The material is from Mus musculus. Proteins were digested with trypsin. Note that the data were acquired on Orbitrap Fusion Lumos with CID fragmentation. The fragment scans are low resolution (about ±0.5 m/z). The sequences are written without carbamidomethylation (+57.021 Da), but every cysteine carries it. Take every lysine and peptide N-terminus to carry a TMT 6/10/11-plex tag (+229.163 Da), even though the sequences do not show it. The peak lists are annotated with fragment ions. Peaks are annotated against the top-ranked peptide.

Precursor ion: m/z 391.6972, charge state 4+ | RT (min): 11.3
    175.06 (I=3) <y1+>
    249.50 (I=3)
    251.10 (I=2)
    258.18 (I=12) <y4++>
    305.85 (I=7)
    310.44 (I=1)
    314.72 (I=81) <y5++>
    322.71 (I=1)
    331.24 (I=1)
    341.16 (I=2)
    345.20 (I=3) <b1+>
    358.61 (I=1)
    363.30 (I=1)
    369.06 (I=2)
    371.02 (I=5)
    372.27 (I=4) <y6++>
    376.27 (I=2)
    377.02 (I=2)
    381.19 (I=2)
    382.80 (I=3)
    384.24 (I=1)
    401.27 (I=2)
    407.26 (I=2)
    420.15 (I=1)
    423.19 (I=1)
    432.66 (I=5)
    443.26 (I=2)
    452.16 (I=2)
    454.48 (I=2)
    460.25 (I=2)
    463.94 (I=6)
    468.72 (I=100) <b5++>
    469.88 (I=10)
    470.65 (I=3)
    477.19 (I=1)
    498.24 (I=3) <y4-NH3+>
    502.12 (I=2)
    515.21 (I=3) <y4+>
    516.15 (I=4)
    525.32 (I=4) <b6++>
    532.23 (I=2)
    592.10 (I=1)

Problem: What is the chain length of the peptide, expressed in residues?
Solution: The peptide has 10 residues.

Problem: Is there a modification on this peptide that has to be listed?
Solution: The answer is no.

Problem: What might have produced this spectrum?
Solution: DRCCDIPSRR [0.99]

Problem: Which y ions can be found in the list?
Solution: y1, y4, y5 and y6.

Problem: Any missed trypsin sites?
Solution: The enzyme failed to cut after R2 and R9, giving a count of 2.

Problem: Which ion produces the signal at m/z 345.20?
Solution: The ion at m/z 345.20 is b1+, corresponding to the first residue (D), charge 1+.